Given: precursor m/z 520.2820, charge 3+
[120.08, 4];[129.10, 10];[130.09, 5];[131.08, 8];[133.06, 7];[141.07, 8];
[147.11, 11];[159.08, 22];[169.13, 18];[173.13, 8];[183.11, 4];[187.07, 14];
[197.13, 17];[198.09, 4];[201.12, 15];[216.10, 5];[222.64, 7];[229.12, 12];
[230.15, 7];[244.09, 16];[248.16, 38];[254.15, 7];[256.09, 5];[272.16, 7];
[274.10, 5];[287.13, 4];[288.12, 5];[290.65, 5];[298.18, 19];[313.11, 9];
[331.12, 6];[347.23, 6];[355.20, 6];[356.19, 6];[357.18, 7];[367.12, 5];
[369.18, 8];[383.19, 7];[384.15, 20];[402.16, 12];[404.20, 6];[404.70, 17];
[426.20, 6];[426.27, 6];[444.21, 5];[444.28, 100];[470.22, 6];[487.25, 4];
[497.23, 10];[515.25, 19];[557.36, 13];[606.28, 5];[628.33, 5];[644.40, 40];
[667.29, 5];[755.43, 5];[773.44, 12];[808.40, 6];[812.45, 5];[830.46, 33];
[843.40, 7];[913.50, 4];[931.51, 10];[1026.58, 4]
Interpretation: IDQSALTGESLPVTK
ID confidence: very strong
Other contenders: -
PTMs: none | Error: -0.5 ppm | Neutral mass: 1557.824 Da
Annotation: y1-H2O at 129.10; y1-NH3 at 130.09; internal SA-CO at 131.08; internal SA-H2O at 141.07; y1 at 147.11; internal SA at 159.08; internal PV-CO at 169.13; internal GE at 187.07; internal PV at 197.13; internal QS-H2O at 198.09; a2 at 201.12; internal QS at 216.10; y4++ at 222.64; b2 at 229.12; y2-H2O at 230.15; internal DQ at 244.09; y2 at 248.16; internal SAL-H2O at 254.15; internal GES-H2O at 256.09; internal SAL at 272.16; internal GES at 274.10; internal QSA at 287.13; internal TGE at 288.12; internal SLP at 298.18; internal DQS-H2O at 313.11; internal DQS at 331.12; y3 at 347.23; b3 at 357.18; internal DQSA at 402.16; b4-H2O at 426.20; y4-H2O at 426.27; b4 at 444.21; y4 at 444.28; a5 at 487.25; b5-H2O at 497.23; b5 at 515.25; y5 at 557.36; b6 at 628.33; y6 at 644.40; y7-H2O at 755.43; y7 at 773.44; y8-H2O at 812.45; y8 at 830.46; y9-H2O at 913.50; y9 at 931.51; y10-H2O at 1026.58

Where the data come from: This sample is of Marchantia polymorpha origin. enzyme=trypsin. Instrument = Orbitrap Exploris 480; fragmentation = HCD.